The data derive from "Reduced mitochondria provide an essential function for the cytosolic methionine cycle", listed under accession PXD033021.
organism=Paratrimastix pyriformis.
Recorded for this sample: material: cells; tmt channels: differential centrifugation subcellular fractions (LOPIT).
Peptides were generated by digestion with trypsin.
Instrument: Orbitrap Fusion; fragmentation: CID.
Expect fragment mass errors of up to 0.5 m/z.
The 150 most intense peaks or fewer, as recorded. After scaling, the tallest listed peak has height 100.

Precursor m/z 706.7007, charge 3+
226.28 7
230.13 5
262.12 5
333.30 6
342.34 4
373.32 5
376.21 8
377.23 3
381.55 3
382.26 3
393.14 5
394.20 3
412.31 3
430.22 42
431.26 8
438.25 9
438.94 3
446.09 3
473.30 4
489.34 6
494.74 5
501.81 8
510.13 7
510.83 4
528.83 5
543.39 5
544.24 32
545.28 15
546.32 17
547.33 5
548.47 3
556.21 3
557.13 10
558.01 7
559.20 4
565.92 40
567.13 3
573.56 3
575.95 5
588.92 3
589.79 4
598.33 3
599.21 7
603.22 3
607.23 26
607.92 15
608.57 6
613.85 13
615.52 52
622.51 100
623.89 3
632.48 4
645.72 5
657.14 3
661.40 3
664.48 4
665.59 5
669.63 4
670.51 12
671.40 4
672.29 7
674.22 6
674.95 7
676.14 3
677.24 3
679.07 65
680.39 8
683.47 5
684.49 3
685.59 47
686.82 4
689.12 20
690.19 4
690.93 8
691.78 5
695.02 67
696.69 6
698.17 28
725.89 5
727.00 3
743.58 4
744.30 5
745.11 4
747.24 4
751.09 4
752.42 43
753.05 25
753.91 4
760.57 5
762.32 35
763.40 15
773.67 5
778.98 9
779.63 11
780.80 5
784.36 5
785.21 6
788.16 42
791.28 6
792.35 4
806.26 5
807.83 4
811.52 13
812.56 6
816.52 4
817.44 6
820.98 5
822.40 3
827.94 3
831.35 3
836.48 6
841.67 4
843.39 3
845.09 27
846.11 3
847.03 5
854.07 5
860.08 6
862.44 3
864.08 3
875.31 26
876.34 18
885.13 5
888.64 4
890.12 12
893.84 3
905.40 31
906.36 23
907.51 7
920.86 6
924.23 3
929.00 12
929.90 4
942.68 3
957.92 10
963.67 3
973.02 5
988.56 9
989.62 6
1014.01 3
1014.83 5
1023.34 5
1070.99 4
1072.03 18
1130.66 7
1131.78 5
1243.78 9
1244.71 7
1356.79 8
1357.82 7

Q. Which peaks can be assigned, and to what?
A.
262.12: y_2 +SR
430.22: y_4 +PA
544.24: y_5 +N
762.32: y_7 +M(ox)A
875.31: y_8 +L
438.25: y_8++
988.56: y_9 +L
607.23: y_11++ +PQ
791.28: b_5
905.40: b_6 +N
565.92: b_8++ +PQ
622.51: b_9++ +L
1356.79: b_10 +L
679.07: b_10++
752.42: b_11++ +M(ox)
788.16: b_12++ +A
845.09: b_13++ +N
929.00: b_15++ +PA
778.98: b_12-H2O++
431.26: y_4 isotope
545.28: y_5 isotope
792.35: b_5 isotope
876.34: y_8 isotope
906.36: b_6 isotope
989.62: y_9 isotope
1357.82: b_10 isotope

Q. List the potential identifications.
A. (tmt)-VAEFDNPQLLM(ox)ANPASR - 0.99

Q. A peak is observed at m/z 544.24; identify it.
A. The peak at m/z 544.24 comes from y_5, that is, the last 5 residues (NPASR), charge 1+.

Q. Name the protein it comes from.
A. Multidrug resistance-associated protein (PAPYR_3321, A0ABQ8UMA8), residues 1459 to 1475.